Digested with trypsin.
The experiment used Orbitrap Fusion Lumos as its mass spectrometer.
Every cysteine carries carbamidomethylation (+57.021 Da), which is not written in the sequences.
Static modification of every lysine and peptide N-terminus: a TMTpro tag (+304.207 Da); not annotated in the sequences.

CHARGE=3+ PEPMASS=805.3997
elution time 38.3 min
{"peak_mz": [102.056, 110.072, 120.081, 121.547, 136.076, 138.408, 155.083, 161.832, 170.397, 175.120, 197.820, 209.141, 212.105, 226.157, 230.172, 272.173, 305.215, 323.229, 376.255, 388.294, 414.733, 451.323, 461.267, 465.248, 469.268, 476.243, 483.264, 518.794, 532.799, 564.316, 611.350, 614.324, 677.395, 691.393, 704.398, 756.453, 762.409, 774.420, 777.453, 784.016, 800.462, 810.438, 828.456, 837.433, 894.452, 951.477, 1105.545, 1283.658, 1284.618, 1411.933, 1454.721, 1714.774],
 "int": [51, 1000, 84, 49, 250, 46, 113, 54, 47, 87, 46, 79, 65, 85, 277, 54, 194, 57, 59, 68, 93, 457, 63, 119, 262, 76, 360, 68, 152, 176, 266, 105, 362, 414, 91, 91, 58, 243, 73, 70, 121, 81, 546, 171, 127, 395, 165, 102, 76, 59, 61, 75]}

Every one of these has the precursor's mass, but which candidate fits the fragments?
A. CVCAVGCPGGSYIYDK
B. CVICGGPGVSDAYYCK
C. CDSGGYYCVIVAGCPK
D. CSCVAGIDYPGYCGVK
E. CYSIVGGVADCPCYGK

Answer: B

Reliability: 0.99
Fragment ions: 136.08 is Y immonium; 212.11 is int GGP; 305.22 is cleaved tag; 451.32 is y1; 465.25 is b1; 564.32 is b2; 611.35 is y2; 677.40 is b3; 774.42 is y3; 837.43 is b4; 894.45 is b5; 951.48 is b6; 1105.55 is b8